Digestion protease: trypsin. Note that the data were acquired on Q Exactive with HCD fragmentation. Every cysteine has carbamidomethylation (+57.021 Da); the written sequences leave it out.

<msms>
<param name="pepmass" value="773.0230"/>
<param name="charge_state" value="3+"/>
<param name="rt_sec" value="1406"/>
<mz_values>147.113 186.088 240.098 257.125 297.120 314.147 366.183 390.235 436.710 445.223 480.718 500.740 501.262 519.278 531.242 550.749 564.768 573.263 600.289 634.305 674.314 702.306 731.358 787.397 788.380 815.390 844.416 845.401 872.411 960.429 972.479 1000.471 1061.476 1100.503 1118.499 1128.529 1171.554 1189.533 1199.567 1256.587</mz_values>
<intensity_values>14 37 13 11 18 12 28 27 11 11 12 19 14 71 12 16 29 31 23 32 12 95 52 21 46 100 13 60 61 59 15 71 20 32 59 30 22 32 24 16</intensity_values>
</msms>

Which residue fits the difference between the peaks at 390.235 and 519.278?
Here the gap is 129.043, a match for glutamine (Q) with deamidation with its residue mass of 129.043.

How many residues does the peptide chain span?
The peptide is 23 residues long.

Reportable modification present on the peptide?
The answer is yes: deamidation on N14 and deamidation on Q19.

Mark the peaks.
147.113 y1 +K; 390.235 y4 +GSV; 519.278 y5 +Q[+0.9840]; 634.305 y6 +D; 731.358 y7 +P; 366.183 y7 2+; 788.380 y8 +G; 845.401 y9 +G; 960.429 y10 +N[+0.9840]; 480.718 y10 2+; 1061.476 y11 +T; 531.242 y11 2+; 1118.499 y12 +G; 1189.533 y13 +A; 573.263 b5; 702.306 b6 +E; 815.390 b7 +L; 872.411 b8 +G; 436.710 b8 2+; 1000.471 b9 +Q; 500.740 b9 2+; 1128.529 b10 +Q; 564.768 b10 2+; 1199.567 b11 +A; 600.289 b11 2+; 1256.587 b12 +G; 501.262 y5-H2O; 550.749 y12-H2O 2+; 674.314 a6; 787.397 a7; 844.416 a8; 972.479 a9; 186.088 int. GQ; 257.125 int. QQ; 314.147 int. GQQ

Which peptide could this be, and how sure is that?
{"SREAEELGQQAGTN[+0.9840]GGPDQ[+0.9840]GSVK": "secure"}

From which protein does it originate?
Gap junction alpha-8 protein (GJA8, P48165), residues 108 to 130.

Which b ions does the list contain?
b5, b6, b7, b8, b9, b10, b11 and b12.

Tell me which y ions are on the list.
y1, y4, y5, y6, y7, y8, y9, y10, y11, y12 and y13.

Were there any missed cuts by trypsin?
1 (after R2).